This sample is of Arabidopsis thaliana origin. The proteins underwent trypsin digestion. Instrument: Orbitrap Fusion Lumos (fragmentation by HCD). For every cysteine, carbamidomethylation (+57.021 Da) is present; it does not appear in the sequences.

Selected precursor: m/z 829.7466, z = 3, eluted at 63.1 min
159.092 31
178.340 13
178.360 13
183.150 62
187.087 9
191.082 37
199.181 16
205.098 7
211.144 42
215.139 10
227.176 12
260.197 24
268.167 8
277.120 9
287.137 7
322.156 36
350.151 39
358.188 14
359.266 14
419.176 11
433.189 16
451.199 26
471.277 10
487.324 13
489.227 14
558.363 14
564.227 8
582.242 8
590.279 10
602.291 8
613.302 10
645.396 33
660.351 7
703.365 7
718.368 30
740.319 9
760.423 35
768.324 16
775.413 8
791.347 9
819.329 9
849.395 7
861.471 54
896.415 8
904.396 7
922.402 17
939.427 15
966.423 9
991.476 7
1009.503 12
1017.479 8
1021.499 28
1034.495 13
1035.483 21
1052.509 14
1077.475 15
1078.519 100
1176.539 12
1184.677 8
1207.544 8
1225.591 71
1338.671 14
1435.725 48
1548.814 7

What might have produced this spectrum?
  YWTMWK[+43.0058]LPLFGCTDSAQVLK (confidence 90%)

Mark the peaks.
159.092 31 imm(W)
178.340 13 n/a
178.360 13 n/a
183.150 62 int(LP-CO)
187.087 9 n/a
191.082 37 n/a
199.181 16 n/a
205.098 7 int(FG)
211.144 42 int(LP)
215.139 10 n/a
227.176 12 n/a
260.197 24 y2
268.167 8 n/a
277.120 9 n/a
287.137 7 int(SAQ)
322.156 36 a2
350.151 39 b2
358.188 14 int(WK[+43.0058])
359.266 14 y3
419.176 11 int(WTM)
433.189 16 b3-H2O
451.199 26 b3
471.277 10 n/a
487.324 13 y4
489.227 14 int(MWK[+43.0058])
558.363 14 y5
564.227 8 b4-H2O
582.242 8 b4
590.279 10 int(TMWK[+43.0058])
602.291 8 n/a
613.302 10 y11 2+
645.396 33 y6
660.351 7 n/a
703.365 7 n/a
718.368 30 y13 2+
740.319 9 n/a
760.423 35 y7
768.324 16 b5
775.413 8 n/a
791.347 9 n/a
819.329 9 n/a
849.395 7 n/a
861.471 54 y8
896.415 8 n/a
904.396 7 n/a
922.402 17 b6-NH3
939.427 15 b6
966.423 9 n/a
991.476 7 n/a
1009.503 12 n/a
1017.479 8 n/a
1021.499 28 y9
1034.495 13 b7-H2O
1035.483 21 b7-NH3
1052.509 14 b7
1077.475 15 n/a
1078.519 100 y10
1176.539 12 n/a
1184.677 8 n/a
1207.544 8 n/a
1225.591 71 y11
1338.671 14 y12
1435.725 48 y13
1548.814 7 y14

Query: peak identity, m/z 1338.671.
Ion y12 is the peak at m/z 1338.671: the last 12 residues (LFGCTDSAQVLK), charge 1+.

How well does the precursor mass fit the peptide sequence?
The theoretical value, m/z 829.7448, yields a relative error of +2.1 ppm.

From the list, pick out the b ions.
b2, b3, b4, b5, b6 and b7.